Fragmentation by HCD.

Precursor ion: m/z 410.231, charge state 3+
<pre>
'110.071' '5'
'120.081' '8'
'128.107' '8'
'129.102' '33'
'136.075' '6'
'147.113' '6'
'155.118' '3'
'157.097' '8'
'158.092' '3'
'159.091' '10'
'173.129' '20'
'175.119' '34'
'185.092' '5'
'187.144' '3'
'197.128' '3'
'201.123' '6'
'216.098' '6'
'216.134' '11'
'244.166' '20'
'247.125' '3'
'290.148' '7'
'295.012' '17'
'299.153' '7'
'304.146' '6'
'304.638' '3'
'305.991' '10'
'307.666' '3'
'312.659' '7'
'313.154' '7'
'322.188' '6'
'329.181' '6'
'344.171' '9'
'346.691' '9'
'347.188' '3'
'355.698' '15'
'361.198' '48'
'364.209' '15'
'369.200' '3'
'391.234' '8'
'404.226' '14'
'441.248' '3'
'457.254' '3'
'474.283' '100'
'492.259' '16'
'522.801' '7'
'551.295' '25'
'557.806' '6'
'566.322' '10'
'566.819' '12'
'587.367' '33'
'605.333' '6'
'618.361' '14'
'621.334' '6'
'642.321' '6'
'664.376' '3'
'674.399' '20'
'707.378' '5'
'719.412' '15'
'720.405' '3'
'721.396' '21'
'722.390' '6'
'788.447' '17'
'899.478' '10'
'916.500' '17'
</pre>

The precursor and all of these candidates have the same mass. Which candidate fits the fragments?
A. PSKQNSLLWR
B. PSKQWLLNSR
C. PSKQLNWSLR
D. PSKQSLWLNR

Candidate A: PSKQNSLLWR. Count the b and y ions that match: 13 for A, 8 for B, 8 for C and 8 for D.

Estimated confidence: very strong
Interpreted peaks: y1 at 175.119; y2 at 361.198; y3 at 474.283; y4 at 587.367; y5 at 674.399; y6 at 788.447; y7 at 916.500; y8^2 at 522.801; y9^2 at 566.322; b2 at 185.092; b3^2 at 157.097; b4 at 441.248; b6 at 642.321; y1-NH3 at 158.092; y2-NH3 at 344.171; y3-NH3 at 457.254; y7-NH3 at 899.478; y9-NH3^2 at 557.806; b6-H2O^2 at 312.659; b6-NH3^2 at 313.154; b7-H2O^2 at 369.200; prec-H2O^3 at 404.226; int(SL-CO) at 173.129; int(SL) at 201.123; int(SK) at 216.134; immonium W at 159.091; y9^2 iso1 at 566.819